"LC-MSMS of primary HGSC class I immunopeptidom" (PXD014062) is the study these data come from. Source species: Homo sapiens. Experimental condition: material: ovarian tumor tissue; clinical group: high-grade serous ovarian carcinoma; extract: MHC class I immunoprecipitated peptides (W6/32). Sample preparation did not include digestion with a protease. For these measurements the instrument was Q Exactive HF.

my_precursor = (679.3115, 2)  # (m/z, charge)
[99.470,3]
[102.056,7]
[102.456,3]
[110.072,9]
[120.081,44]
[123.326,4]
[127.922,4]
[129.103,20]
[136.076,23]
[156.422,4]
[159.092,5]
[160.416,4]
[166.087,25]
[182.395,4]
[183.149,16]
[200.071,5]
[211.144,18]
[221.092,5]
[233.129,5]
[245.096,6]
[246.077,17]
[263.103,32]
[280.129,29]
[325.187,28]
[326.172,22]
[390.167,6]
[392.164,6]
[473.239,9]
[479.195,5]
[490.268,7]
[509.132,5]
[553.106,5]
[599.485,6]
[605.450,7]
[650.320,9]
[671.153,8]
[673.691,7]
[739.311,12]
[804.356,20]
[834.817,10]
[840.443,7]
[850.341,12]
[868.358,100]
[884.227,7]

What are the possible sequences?
M[Oxidation]PFSPYEPLNF - very high

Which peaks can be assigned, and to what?
mz,ion
102.056,imm E
120.081,imm F
136.076,imm Y
166.087,y1
183.149,internal-PL-CO
211.144,internal-PL
245.096,b2
263.103,y2-NH3
280.129,y2
325.187,internal-PLN
390.167,internal-PYE
392.164,b3
473.239,y4-NH3
479.195,b4
490.268,y4
739.311,b6
804.356,b7-CH4SO
850.341,b7-H2O
868.358,b7

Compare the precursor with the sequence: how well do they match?
Compared with the calculated m/z (679.3103), the error amounts to +1.8 ppm.